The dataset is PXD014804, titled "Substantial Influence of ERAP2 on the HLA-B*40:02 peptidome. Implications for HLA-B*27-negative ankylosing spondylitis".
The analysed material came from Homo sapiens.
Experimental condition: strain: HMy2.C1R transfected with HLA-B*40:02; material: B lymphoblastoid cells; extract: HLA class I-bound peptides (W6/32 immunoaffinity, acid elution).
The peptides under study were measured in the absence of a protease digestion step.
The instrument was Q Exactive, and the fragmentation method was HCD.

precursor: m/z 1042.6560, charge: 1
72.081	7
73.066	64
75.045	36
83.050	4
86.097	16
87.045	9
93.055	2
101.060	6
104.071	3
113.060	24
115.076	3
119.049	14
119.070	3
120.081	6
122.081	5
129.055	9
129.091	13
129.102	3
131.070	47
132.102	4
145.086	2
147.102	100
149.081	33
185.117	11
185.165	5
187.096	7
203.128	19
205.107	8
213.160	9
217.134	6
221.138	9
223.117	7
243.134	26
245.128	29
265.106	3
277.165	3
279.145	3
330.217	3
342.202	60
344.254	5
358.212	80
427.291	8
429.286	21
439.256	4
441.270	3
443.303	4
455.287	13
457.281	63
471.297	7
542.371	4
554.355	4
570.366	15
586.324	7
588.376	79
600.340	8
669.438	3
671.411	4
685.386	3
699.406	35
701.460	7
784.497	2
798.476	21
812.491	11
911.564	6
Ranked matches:
1. IEVIPFLVL | 99%
Modifications: none; Formula: C53H87N9O12; Theoretical neutral mass: 1041.6474 Da; Mass error: +1.3 ppm; Intensity explained: 44%; Bonds covered: 6 of 8; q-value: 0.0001; From protein: NPC intracellular cholesterol transporter 1 (NPC1, O15118); Location: 687-695
Annotation:
ion	m/z
imm(V)	72.081
imm(L/I)	86.097
imm(F)	120.081
y1	132.102
y2-H2O	213.160
b2	243.134
b3	342.202
y3	344.254
internal IPF	358.212
a4	427.291
internal EVIP	439.256
b4	455.287
internal VIPF	457.281
internal IPFL	471.297
y5	588.376
a6	671.411
b6	699.406
y6	701.460
a7	784.497
b7	812.491
b8	911.564